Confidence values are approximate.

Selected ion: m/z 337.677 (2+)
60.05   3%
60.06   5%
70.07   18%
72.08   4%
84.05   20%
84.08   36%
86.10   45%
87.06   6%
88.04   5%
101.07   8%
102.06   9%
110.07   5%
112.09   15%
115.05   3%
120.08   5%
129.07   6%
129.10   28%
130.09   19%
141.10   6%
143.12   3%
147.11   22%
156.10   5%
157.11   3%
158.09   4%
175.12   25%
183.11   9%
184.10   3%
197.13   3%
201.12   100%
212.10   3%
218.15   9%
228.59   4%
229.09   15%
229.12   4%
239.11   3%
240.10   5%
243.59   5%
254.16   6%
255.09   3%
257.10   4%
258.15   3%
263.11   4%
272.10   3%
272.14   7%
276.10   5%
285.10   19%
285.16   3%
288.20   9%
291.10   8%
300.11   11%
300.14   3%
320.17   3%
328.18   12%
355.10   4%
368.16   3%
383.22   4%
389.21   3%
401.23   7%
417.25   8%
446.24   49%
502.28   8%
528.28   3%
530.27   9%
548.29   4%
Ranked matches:
#1 DLGGNAK 0.85
Molecular formula: C27H47N9O11
Theoretical neutral mass: 673.3395 Da
Explained intensity: 51%
Protein: Isocitrate dehydrogenase [NAD] subunit alpha, mitochondrial (IDH3A, P50213)
Order not shown by the fragments: D1-L2, G4-N5
Peak labels:
- y1+, 147.11
- y2+, 218.15
- y4+, 389.21
- y5+, 446.24
- b2+, 229.12
- y1-H2O+, 129.10
- y1-NH3+, 130.09
- a1+, 88.04
- a2+, 201.12
- a3+, 258.15
- GGN internal, 229.09
- immonium K-NH3, 84.08
- immonium L/I, 86.10
- immonium N, 87.06

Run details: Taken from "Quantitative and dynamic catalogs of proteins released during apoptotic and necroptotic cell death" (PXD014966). The sample comes from Homo sapiens. Sample conditions: time: 7 h; method: label-free. The digest was prepared with trypsin. The fragments were produced by HCD.